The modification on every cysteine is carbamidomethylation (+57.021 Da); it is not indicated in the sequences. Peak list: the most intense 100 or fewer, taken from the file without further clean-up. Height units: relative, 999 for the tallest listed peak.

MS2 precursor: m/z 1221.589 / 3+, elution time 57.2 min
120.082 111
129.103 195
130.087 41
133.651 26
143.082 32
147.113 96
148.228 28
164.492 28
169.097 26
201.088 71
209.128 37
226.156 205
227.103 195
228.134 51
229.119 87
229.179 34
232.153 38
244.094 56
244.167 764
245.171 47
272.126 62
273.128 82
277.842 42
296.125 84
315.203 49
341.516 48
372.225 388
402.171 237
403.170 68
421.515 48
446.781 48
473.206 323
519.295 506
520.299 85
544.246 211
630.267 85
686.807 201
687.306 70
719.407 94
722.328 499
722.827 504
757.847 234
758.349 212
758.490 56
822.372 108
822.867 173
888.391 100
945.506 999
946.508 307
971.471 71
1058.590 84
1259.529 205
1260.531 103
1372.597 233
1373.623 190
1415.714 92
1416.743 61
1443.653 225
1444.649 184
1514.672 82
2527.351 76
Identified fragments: imm(F) (120.082), y1-H2O (129.103), y1-NH3 (130.087), int AA (143.082), y1 (147.113), int AP (169.097), int EA (201.088), y2-H2O (226.156), int PE (227.103), int LN (228.134), int VE (229.119), int NE (244.094), y2 (244.167), y2 iso1 (245.171), int EAA (272.126), b2 (273.128), y3 (315.203), y4 (372.225), b3 (402.171), b4 (473.206), y5 (519.295), y5 iso1 (520.299), b5 (544.246), b11²⁺ (630.267), b12²⁺ (686.807), b12²⁺ iso1 (687.306), y7 (719.407), b13²⁺ (722.328), b13²⁺ iso1 (722.827), b14²⁺ (757.847), b14²⁺ iso1 (758.349), b15²⁺ (822.372), b15²⁺ iso1 (822.867), y9 (945.506), y9 iso1 (946.508), y10 (1058.590), b11 (1259.529), b11 iso1 (1260.531), b12 (1372.597), y13 (1415.714), b13 (1443.653), b13 iso1 (1444.649), b14 (1514.672)
Leading candidate: (+42.01)-MVEAAGEDERELAAEMAAAFLNENLPESIFGAPK (firm, 99%)
Mods: acetylation on the N-terminus
Monoisotopic mass: 3661.7280 Da
Explained intensity: 89%
Bonds covered: 18 of 33
Protein: Splicing factor 3B subunit 3 (SF3B3, Q15393)
Measured neutral mass: 3661.745 Da

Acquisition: The sample was obtained from Homo sapiens. The technique used to fragment the peptides was HCD.